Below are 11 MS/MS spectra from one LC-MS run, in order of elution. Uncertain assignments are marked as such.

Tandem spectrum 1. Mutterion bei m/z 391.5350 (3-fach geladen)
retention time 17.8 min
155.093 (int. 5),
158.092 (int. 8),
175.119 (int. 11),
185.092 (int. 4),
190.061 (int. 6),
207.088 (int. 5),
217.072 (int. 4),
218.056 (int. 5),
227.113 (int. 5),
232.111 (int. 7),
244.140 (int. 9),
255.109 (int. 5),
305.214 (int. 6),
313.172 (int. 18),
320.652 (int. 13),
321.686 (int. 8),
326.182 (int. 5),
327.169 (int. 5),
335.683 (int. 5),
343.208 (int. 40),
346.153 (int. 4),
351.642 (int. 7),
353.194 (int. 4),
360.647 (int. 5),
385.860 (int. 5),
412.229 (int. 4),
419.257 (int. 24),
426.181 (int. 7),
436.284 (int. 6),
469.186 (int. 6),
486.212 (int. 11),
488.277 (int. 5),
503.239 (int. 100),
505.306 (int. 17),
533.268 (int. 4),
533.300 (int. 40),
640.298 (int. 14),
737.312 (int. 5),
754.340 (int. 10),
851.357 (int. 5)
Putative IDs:
1. (tmtpro)-NNHC(cam)VS(-h2o)R	good
PTMs: a TMTpro tag on the N-terminus, carbamidomethylation on C4 and dehydration on S6; Molecular formula: C41[13C]7H78N16[15N]2O14S; Monoisotopic mass: 1171.5841 Da; Mass error: -0.8 ppm; Backbone bonds with an ion: 6 of 6; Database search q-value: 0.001; Source protein: Lysosomal cholesterol signaling protein (GPR155, Q7Z3F1)
Fragment annotation: y4 (503.24), b2 (533.30), y3 (343.21), b1 (419.26), a2 (505.31), y5 (640.30), y5++ (320.65), y4-NH3 (486.21), y1 (175.12), y6 (754.34), y2 (244.14), y1-NH3 (158.09), tag ion (305.21), y6-NH3 (737.31), y3-NH3 (326.18), b3++ (335.68), p-NH3+++ (385.86), y2-NH3 (227.11), b3-NH3++ (327.17)

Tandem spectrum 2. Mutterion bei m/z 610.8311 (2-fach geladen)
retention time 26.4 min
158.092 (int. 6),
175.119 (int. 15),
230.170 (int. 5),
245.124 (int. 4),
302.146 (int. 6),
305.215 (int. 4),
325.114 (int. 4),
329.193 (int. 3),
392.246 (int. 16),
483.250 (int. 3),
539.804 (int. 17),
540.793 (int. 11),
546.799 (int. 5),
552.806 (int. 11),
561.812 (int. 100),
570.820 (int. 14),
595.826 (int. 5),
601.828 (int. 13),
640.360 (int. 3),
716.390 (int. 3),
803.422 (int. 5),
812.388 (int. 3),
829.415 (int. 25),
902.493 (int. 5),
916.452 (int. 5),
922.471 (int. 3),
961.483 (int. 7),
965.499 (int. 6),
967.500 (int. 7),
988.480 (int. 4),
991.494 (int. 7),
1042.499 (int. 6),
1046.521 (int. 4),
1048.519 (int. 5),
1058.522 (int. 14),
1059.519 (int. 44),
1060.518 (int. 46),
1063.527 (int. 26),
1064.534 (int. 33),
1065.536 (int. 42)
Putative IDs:
1. (tmtpro)-SPS(-h2o)ASSVGSR	speculative
2. (tmtpro)-SPSAS(-h2o)SVGSR	speculative
3. (tmtpro)-SPSASS(-h2o)VGSR	speculative
Positional isomers that this scan does not fully resolve.
Source protein: Transcription intermediary factor 1-alpha (TRIM24, O15164)
Fragment annotation for the leading candidate: y9 (829.42), b1 (392.25), y1 (175.12), p-H2O++ (601.83), y3-NH3 (302.15), y1-NH3 (158.09), b7 (902.49), b6 (803.42), y2-NH3 (245.12), tag ion (305.22), y9-NH3 (812.39), b5 (716.39)

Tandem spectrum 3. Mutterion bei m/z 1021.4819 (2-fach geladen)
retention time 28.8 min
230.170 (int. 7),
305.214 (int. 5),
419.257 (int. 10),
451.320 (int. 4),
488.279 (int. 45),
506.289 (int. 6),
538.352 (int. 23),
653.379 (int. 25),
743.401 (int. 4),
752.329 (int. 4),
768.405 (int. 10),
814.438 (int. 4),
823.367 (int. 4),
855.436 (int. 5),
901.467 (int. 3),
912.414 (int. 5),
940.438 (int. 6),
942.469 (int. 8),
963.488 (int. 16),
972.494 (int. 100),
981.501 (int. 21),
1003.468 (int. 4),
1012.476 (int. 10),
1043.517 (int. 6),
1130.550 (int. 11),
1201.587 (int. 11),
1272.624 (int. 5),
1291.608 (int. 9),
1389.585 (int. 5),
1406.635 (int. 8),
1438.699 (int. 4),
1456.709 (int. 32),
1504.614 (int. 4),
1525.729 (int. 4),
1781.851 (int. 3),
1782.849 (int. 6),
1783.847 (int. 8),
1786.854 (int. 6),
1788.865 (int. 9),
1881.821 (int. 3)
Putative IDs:
1. (tmtpro)-NSPSAASTSS(ph)N(deam)DSK(tmtpro)	tentative
Fragment annotation: p-H3PO4++ (972.49), b2-H2O (488.28), y3 (653.38), y2 (538.35), y4 (768.41), b1 (419.26), p-H2O++ (1012.48), b11-H3PO4 (1291.61), b12-H3PO4 (1406.64), b2 (506.29), b11 (1389.59), tag ion (305.21), b12 (1504.61), y13-H3PO4 (1525.73), y12-H3PO4 (1438.70), b6-H2O (814.44), y1 (451.32), b5-H2O (743.40), b7-H2O (901.47)

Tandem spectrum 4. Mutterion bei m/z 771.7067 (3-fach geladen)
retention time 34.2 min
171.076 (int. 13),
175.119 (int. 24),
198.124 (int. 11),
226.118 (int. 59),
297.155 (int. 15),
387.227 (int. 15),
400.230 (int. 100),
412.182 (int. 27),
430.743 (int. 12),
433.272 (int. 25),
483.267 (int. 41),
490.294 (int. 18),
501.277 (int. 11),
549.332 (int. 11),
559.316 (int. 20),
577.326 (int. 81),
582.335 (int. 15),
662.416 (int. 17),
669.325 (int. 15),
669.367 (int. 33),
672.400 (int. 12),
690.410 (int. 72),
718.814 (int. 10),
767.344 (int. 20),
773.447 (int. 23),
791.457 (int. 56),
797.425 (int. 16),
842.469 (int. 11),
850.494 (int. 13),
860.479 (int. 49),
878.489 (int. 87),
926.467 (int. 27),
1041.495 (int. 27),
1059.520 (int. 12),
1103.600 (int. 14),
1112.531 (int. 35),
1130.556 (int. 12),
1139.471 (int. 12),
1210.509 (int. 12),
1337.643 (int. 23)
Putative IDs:
1. (tmtpro)-QGSITSPQAN(deam)EQS(ph)VTPQR	good
PTMs: a TMTpro tag on the N-terminus, deamidation on N10 and phosphorylation on S13; Molecular formula: C86[13C]7H155N26[15N]2O38P; Monoisotopic mass: 2312.0970 Da; Mass error: +0.5 ppm; Backbone bonds with an ion: 12 of 17; Source protein: Serine/arginine repetitive matrix protein 2 (SRRM2, Q9UQ35)
Fragment annotation: y3 (400.23), b6 (878.49), b3 (577.33), b4 (690.41), int PQ (226.12), b5 (791.46), b6-H2O (860.48), y4-H2O (483.27), y10-H3PO4 (1112.53), y6-H3PO4 (669.37), y9-H3PO4 (1041.50), int PQAN(deam) (412.18), y8-H3PO4 (926.47), b1 (433.27), y1 (175.12), b5-H2O (773.45), y12-H3PO4 (1337.64), y6 (767.34), b3-H2O (559.32), b2 (490.29), a4 (662.42), y7-H3PO4 (797.43), int PQA (297.16), y5-H2O (582.34), y12-H3PO4++ (669.33), b8 (1103.60), a6 (850.49), b4-H2O (672.40), y10 (1210.51), y9 (1139.47), y4 (501.28), a3 (549.33), int PQ-CO (198.12)

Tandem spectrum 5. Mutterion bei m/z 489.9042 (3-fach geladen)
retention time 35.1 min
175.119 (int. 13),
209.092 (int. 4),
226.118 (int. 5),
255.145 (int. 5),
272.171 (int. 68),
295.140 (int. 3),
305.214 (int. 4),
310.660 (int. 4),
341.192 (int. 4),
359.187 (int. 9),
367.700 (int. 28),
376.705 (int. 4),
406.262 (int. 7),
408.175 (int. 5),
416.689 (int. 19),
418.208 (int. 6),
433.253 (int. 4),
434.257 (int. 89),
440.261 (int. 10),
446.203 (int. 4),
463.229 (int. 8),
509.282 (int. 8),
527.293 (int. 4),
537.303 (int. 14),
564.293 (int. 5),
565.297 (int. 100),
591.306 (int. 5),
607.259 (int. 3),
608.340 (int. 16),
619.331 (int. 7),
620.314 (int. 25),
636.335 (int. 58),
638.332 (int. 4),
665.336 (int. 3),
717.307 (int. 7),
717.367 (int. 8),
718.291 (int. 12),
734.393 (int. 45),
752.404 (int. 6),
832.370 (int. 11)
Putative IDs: unidentified

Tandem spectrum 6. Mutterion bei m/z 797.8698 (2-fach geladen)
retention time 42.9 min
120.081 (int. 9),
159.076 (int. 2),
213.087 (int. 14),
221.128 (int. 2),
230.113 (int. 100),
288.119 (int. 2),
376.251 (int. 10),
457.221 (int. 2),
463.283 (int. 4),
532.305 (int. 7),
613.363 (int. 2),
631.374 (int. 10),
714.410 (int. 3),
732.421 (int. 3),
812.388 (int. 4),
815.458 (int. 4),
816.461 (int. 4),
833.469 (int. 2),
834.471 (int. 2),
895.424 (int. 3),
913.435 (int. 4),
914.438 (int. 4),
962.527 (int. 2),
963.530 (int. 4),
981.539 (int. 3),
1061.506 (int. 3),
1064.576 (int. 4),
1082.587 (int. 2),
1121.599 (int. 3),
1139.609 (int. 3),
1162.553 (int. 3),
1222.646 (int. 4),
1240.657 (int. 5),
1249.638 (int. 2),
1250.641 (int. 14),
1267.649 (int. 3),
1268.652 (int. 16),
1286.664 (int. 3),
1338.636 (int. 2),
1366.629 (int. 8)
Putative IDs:
1. (tmtpro)-ASS(ph)VTTFTGEPN	good
PTMs: a TMTpro tag on the N-terminus and phosphorylation on S3; Molecular formula: C59[13C]7H105N14[15N]2O27P; Monoisotopic mass: 1593.7248 Da; Mass error: +0.1 ppm; Backbone bonds with an ion: 3 of 11; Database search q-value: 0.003; Source protein: Cysteine-rich protein 2 (CRIP2, P52943)
Fragment annotation: y2 (230.11), y2-NH3 (213.09), b4-H3PO4 (631.37), b1 (376.25), immonium F (120.08), b3-H3PO4 (532.31), b5-H2O (812.39), b6-H2O isotope (914.44), b2 (463.28), b6-H2O (913.44), b10-H3PO4 (1267.65), b5-H3PO4 (732.42), b6-H3PO4 (833.47), int TGE (288.12), int TG (159.08)

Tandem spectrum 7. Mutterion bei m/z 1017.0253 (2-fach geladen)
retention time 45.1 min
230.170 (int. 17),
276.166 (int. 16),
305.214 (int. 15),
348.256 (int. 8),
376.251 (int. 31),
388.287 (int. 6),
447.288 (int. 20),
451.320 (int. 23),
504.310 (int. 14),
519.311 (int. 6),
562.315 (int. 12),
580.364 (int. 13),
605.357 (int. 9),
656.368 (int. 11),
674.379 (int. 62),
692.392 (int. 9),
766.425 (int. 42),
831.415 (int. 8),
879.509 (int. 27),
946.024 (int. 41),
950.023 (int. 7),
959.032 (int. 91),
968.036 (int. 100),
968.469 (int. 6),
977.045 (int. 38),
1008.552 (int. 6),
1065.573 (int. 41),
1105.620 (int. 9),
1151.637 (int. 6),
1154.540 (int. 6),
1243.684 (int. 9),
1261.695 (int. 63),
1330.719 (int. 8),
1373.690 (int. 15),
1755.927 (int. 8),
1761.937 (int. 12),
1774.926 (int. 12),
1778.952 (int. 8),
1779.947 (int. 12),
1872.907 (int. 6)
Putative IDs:
1. (tmtpro)-AAGTS(ph)PVGEIGEEK(tmtpro)	firm
PTMs: a TMTpro tag on the N-terminus, phosphorylation on S5 and a TMTpro tag on K14; Molecular formula: C72[13C]14H144N17[15N]4O32P; Monoisotopic mass: 2032.0375 Da; Mass error: -0.7 ppm; Backbone bonds with an ion: 11 of 13; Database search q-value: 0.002; Source protein: Protein SON (SON, P18583)
Fragment annotation: p-H3PO4++ (968.04), y9 (1261.70), b5-H3PO4 (674.38), y4 (766.43), y7 (1065.57), b1 (376.25), y5 (879.51), y1 (451.32), b2 (447.29), tag ion (305.21), b3 (504.31), y2 (580.36), b4 (605.36), y9-H2O (1243.68), a1 (348.26), y10-H3PO4 (1330.72), b7 (968.47), b9 (1154.54), y6 (1008.55)

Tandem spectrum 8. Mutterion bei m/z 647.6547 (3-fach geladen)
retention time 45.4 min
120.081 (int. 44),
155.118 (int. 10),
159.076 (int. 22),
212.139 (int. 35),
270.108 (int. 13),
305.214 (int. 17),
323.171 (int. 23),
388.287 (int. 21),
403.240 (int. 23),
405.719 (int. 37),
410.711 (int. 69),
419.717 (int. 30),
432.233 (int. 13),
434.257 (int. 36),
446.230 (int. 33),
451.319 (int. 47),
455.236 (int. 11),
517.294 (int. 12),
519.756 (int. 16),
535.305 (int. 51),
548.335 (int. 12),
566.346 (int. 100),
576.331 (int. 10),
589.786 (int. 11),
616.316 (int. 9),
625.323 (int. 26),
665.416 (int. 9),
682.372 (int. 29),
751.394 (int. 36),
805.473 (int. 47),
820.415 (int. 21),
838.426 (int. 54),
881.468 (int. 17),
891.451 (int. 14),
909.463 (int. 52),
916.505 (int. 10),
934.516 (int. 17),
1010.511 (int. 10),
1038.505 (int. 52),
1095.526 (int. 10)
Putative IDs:
1. (tmtpro)-EFTY(ph)IGS(ph)LN(deam)K(tmtpro)	tentative
Fragment annotation: y2 (566.35), y5-H3PO4 (805.47), y1 (451.32), immonium F (120.08), b1 (434.26), b3 (682.37), y5-H3PO4++ (403.24), tag ion (305.21), y2-H2O (548.34)

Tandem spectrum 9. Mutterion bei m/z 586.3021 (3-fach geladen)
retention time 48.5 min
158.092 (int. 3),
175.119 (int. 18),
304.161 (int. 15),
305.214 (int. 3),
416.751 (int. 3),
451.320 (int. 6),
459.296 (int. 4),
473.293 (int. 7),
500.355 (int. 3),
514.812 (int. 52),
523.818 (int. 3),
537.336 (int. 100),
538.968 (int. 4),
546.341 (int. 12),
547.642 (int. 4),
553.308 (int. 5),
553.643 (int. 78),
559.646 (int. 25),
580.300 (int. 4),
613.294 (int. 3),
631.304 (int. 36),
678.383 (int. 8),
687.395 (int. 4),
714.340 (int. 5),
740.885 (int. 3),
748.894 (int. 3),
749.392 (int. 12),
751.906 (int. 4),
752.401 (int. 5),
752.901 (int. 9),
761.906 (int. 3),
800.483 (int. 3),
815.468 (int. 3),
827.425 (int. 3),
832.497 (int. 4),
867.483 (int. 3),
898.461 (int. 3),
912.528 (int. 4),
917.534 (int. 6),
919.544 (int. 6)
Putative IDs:
1. (tmtpro)-RATGAALT(ph)PTEER	firm
PTMs: a TMTpro tag on the N-terminus and phosphorylation on T8; Molecular formula: C64[13C]7H123N20[15N]2O27P; Monoisotopic mass: 1755.8841 Da; Mass error: +0.2 ppm; Backbone bonds with an ion: 5 of 12; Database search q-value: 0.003; Source protein: Unconventional myosin-IXb (MYO9B, Q13459)
Fragment annotation: p-H3PO4+++ (553.64), b8-H3PO4++ (514.81), y5 (631.30), y1 (175.12), y2 (304.16), b11-H3PO4++ (678.38), b7++ (473.29), y6-H3PO4 (714.34), p-H2O+++ (580.30), b6 (832.50), b6++ (416.75), b6-NH3 (815.47), y1-NH3 (158.09), tag ion (305.21), y5-H2O (613.29), y7-H3PO4 (827.43), y8-H3PO4 (898.46)

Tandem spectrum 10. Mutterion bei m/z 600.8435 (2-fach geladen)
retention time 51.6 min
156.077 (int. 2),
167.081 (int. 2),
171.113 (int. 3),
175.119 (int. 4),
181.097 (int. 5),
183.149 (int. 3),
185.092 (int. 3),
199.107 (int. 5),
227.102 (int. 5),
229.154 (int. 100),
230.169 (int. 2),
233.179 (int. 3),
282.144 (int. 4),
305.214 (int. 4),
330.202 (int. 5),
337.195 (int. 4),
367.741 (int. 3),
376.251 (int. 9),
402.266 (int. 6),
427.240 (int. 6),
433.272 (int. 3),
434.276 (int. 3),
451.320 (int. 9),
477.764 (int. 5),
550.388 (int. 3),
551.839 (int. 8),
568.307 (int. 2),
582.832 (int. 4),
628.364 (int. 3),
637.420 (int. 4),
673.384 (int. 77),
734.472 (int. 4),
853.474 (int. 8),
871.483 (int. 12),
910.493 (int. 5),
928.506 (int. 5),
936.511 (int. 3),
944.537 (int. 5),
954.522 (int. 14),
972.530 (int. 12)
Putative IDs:
1. (tmtpro)-ALS(-h2o)DPTTPL	good
PTMs: a TMTpro tag on the N-terminus and dehydration on S3; Molecular formula: C48[13C]7H90N10[15N]2O17; Monoisotopic mass: 1199.6722 Da; Mass error: +0.2 ppm; Backbone bonds with an ion: 4 of 8; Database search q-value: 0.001; Source protein: Rho guanine nucleotide exchange factor 40 (ARHGEF40, Q8TER5)
Fragment annotation: y2 (229.15), b4 (673.38), b7-H2O (954.52), b7 (972.53), b6 (871.48), b1 (376.25), b6-H2O (853.47), a7 (944.54), int PT (199.11), y3 (330.20), int PT-H2O (181.10), tag ion (305.21), int PT-CO (171.11)

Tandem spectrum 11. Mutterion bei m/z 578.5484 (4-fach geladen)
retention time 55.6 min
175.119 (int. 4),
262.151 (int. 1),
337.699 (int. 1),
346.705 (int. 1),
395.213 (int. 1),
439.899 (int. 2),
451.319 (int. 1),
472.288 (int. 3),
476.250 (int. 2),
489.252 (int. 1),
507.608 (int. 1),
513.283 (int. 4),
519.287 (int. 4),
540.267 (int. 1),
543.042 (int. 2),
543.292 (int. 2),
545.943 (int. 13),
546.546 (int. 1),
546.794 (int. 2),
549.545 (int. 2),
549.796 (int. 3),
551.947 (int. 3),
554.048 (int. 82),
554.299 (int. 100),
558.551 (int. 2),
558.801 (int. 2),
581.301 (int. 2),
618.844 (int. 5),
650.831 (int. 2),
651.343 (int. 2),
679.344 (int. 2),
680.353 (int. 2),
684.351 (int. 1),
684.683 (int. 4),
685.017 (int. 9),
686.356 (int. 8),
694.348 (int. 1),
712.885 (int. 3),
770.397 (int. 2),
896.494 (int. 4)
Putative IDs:
1. (tmtpro)-S(ph)GSRDSTPSRPAQQPLSR	tentative
2. (tmtpro)-SGS(ph)RDSTPSRPAQQPLSR	speculative
Positional isomers that this scan does not fully resolve.
Fragment annotation for the leading candidate: p-H3PO4++++ isotope (554.30), p-H3PO4++++ (554.05), y11++ (618.84), y8 (896.49), y1 (175.12), y13++ (712.89), y4 (472.29), y14++ (770.40), b7-H3PO4++ (489.25), b5-H3PO4++ (395.21), y2 (262.15), b4-H3PO4++ (337.70)

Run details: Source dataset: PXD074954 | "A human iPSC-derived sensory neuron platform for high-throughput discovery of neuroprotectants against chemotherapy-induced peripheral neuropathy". organism=Homo sapiens. The sample: run type: fraction series; extract: Fe-NTA phosphopeptide enrichment; fraction: 9. The enzyme used for digestion was trypsin. The instrument in this experiment was Orbitrap Ascend; ions were fragmented by HCD.